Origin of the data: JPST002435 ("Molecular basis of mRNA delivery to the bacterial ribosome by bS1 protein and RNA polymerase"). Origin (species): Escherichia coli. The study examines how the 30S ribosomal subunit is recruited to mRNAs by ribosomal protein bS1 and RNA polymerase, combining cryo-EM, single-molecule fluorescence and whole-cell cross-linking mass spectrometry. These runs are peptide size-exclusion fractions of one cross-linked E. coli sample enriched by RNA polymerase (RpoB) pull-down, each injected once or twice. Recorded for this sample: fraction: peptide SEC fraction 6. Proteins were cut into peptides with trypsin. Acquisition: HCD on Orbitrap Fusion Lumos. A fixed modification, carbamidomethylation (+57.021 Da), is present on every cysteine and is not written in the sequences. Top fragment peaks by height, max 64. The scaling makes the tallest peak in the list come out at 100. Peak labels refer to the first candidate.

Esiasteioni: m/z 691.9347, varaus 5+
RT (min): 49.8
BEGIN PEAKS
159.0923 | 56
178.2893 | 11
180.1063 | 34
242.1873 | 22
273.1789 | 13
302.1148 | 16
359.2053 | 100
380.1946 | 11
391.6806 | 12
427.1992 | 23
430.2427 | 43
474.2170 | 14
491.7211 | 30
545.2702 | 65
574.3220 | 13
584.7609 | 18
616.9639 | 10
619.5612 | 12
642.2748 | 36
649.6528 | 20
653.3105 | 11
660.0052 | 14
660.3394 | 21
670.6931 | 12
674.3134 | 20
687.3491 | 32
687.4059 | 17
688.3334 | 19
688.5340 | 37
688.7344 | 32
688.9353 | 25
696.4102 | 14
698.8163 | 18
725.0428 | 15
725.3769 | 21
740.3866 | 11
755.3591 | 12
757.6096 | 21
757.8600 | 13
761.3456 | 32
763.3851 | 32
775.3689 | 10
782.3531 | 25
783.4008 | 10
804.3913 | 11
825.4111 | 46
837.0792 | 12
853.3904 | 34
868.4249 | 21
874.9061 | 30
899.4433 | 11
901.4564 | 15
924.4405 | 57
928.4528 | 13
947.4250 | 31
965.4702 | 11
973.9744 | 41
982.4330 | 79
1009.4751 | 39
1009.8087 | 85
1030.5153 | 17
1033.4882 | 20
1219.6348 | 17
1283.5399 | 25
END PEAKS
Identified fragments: W immonium at 159.0923, y3^2 at 180.1063, int. WD at 302.1148, y3 at 359.2053, b3 at 380.1946, b6^2 at 391.6806, b7^2 at 427.1992, y4 at 430.2427, y8^2 at 474.2170, b8^2 at 491.7211, y5 at 545.2702, b9^2 at 584.7609, b10^2 at 642.2748, y17^3 at 649.6528, b5 at 653.3105, y6 at 674.3134, y18^3 at 687.3491, p-18^5 at 688.3334, p-17^5 at 688.5340, p-17^5 iso1 at 688.7344, p-17^5 iso2 at 688.9353, b11^2 at 698.8163, y19^3 at 725.0428, y19^3 iso1 at 725.3769, b12^2 at 755.3591, y7 at 761.3456, y20^3 at 763.3851, b6 at 782.3531, y21^3 at 825.4111, b21^3 at 837.0792, b7 at 853.3904, y22^3 at 868.4249, y15^2 at 874.9061, y16^2 at 924.4405, y8 at 947.4250, y17-17^2 at 965.4702, y17^2 at 973.9744, b8 at 982.4330, b25^3 at 1009.4751, b25^3 iso1 at 1009.8087, y18^2 at 1030.5153, b10 at 1283.5399
Interpretation: LEHLCEAEWDLLVVDEAHHLVWSEDAPSR (prob. 99%)
Modifications: only the fixed ones; Precursor mass error: +3.4 ppm; Matched intensity: 81%; Backbone bonds with an ion: 17 of 28; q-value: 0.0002; Source protein: RNA polymerase-associated protein RapA (rapA, P60241); Position in protein: 266-294